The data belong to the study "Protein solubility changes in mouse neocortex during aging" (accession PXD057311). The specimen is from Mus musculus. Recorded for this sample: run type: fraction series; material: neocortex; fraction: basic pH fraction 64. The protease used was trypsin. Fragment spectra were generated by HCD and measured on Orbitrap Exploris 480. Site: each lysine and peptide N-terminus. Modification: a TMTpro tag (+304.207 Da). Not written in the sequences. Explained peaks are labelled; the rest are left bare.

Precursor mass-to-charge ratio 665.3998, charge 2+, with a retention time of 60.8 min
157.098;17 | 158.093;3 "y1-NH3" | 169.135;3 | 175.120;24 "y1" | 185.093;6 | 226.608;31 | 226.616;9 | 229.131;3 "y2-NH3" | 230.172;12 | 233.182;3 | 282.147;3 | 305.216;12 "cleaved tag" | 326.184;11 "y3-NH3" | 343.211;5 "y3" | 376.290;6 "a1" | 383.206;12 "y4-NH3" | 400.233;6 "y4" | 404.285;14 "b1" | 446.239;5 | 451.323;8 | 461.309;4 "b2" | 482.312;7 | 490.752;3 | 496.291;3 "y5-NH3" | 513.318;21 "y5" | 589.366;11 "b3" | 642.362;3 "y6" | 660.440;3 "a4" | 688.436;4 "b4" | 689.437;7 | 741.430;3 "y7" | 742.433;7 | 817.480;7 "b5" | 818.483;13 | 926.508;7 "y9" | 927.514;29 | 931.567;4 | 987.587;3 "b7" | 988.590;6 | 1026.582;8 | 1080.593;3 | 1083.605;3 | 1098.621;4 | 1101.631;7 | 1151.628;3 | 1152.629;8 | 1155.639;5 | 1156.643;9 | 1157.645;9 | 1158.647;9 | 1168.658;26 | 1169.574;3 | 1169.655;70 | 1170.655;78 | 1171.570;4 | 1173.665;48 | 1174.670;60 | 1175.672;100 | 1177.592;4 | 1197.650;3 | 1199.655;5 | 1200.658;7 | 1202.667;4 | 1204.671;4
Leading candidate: VGQVELGPAR, probability 0.99
Chemical formula: C52[13C]7H101N15[15N]2O17
Calculated monoisotopic mass: 1328.7737 Da
Mass error: +8.5 ppm
Share of listed intensity explained: 20%
From protein: Kinesin-like protein KIFC2 (Kifc2, O08672)
Location: 729-738
Taxon: Mus musculus
Residues whose order the peaks leave open: P8-A9